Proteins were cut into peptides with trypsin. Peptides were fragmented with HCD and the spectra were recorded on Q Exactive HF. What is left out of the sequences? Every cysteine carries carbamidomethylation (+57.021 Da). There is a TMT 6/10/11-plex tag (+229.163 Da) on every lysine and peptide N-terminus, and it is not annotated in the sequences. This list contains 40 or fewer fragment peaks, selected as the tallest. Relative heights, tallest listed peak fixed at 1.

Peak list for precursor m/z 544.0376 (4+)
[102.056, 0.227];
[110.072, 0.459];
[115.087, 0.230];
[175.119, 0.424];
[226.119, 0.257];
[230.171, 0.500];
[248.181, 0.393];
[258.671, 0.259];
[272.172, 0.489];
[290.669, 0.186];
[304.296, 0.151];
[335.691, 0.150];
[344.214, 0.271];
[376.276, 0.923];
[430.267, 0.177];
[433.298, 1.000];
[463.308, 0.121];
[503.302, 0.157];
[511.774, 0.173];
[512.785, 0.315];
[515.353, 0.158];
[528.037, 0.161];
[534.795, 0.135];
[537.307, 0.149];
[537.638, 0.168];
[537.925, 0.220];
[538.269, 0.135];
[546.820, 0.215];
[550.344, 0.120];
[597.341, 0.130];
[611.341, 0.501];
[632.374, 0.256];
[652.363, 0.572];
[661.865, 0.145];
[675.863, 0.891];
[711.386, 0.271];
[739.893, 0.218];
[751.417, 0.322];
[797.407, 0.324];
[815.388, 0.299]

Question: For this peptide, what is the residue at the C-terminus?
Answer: K, that is, lysine.

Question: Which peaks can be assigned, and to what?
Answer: {"immonium E": 102.06, "whole tag": 230.17, "y3-64^2": 258.67, "y3^2": 290.67, "y1": 376.28, "y2": 433.30, "b5^2": 503.30, "p-64^4": 528.04, "b6^2": 546.82, "b7^2": 611.34, "b8^2": 675.86, "b9^2": 711.39, "b10^2": 739.89, "b11^2": 797.41}

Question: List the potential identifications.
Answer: KSETTSEEAGDM(ox)GK
Confidence: confident, 99%